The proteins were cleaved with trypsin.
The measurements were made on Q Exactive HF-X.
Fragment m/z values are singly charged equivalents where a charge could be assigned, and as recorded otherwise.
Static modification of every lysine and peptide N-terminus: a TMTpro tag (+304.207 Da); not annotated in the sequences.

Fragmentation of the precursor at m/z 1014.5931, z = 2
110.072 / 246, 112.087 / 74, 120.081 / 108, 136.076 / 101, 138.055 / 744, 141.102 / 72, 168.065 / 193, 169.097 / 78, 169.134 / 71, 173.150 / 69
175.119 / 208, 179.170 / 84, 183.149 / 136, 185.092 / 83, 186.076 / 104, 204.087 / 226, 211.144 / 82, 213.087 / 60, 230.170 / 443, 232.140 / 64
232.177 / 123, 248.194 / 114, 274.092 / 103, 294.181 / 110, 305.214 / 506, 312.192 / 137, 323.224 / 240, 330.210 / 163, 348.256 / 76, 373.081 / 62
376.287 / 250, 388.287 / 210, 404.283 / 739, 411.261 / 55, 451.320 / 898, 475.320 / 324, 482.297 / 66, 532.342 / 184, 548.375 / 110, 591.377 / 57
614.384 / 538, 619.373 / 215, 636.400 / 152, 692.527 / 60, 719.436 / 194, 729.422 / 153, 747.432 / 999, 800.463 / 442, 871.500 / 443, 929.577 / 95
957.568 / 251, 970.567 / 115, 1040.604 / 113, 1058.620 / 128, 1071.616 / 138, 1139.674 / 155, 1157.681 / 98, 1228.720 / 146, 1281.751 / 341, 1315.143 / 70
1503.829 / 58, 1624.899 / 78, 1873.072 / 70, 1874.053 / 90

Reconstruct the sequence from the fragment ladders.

The neutral mass calculated from the precursor m/z 1014.5931 and charge 2+ is 2027.172 Da.

y ions: C-terminus first, starting mass water plus a proton (19.018):
y1 451.320: +432.302 = K(+304.21)
y2 614.384: +163.064 = Y
y3 800.463: +186.079 = W
y4 871.500: +71.037 = A
y5 970.567: +99.067 = V
y6 1071.616: +101.049 = T
y8 1281.751: +210.135 = a gap consistent with L/I + P
y? 1624.899: +343.148 = unidentified residues
Step from the last y ion to MH+: 403.28 = V with the terminal +304.21

b ladder, starting at 1.007 for a proton, read from the N-terminus:
b1 404.283: +403.276 = V with the terminal +304.21
b2 475.320: +71.037 = A
b3 532.342: +57.022 = G
b4 619.373: +87.031 = S
b5 747.432: +128.059 = Q
b7 957.568: +210.136 = a gap consistent with L/I + P
b8 1058.620: +101.052 = T
b9 1157.681: +99.061 = V
b10 1228.720: +71.039 = A
(MH+ - H2O) less the final b ion: 781.45 = unidentified residues

Putting the steps together: VAGSQ<210.136>TVAWYK. This is not a full sequence.

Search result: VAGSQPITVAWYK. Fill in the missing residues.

PI weighs 210.137, for the gap of 210.136.
The whole peptide comes to 2027.170 Da, against 2027.172 measured.

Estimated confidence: very strong
Annotation:
- imm Y, 136.076
- PI-CO internal, 183.149
- PI internal, 211.144
- PIT-H2O internal, 294.181
- tag ion, 305.214
- PIT internal, 312.192
- a1, 376.287
- b1, 404.283
- PITV internal, 411.261
- y1, 451.320
- b2, 475.320
- PITVA internal, 482.297
- b3, 532.342
- a4, 591.377
- y2, 614.384
- b4, 619.373
- a5, 719.436
- b5-H2O, 729.422
- b5, 747.432
- y3, 800.463
- y4, 871.500
- a7, 929.577
- b7, 957.568
- y5, 970.567
- b8-H2O, 1040.604
- b8, 1058.620
- y6, 1071.616
- b9-H2O, 1139.674
- b9, 1157.681
- b10, 1228.720
- y8, 1281.751
- y12, 1624.899